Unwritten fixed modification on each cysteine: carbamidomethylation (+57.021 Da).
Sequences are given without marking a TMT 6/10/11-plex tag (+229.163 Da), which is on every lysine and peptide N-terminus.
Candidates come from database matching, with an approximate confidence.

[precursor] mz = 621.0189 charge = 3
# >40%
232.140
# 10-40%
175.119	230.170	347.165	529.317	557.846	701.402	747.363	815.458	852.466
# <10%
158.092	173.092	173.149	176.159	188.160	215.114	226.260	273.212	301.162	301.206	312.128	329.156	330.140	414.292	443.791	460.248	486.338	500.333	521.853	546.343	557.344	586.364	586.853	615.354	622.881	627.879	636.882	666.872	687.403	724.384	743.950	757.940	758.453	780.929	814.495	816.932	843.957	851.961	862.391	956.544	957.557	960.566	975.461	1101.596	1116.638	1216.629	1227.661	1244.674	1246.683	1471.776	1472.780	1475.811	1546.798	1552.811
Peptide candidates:
1. ALDKLDGTEIN(deam)GR (99%)
Calculated monoisotopic mass: 1860.0358 Da
Precursor neutral mass: 1860.035 Da
Stretches of unproven order: none
Fragment matches:
| m/z | ion |
|---|---|
| 175.12 | y1+ |
| 232.14 | y2+ |
| 347.17 | y3+ |
| 460.25 | y4+ |
| 747.36 | y7+ |
| 862.39 | y8+ |
| 975.46 | y9+ |
| 666.87 | y10++ |
| 724.38 | y11++ |
| 780.93 | y12++ |
| 301.21 | b1+ |
| 414.29 | b2+ |
| 529.32 | b3+ |
| 443.79 | b4++ |
| 500.33 | b5++ |
| 557.85 | b6++ |
| 586.36 | b7++ |
| 636.88 | b8++ |
| 701.40 | b9++ |
| 757.94 | b10++ |
| 815.46 | b11++ |
| 843.96 | b12++ |
| 158.09 | y1-NH3+ |
| 215.11 | y2-NH3+ |
| 329.16 | y3-H2O+ |
| 330.14 | y3-NH3+ |
| 627.88 | b8-H2O++ |
| 273.21 | a1+ |
| 230.17 | whole tag |

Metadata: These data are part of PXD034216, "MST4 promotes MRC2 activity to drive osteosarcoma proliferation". Sample organism: Homo sapiens. The digest was prepared with trypsin. The spectra come from Orbitrap Fusion, and fragmentation was by HCD.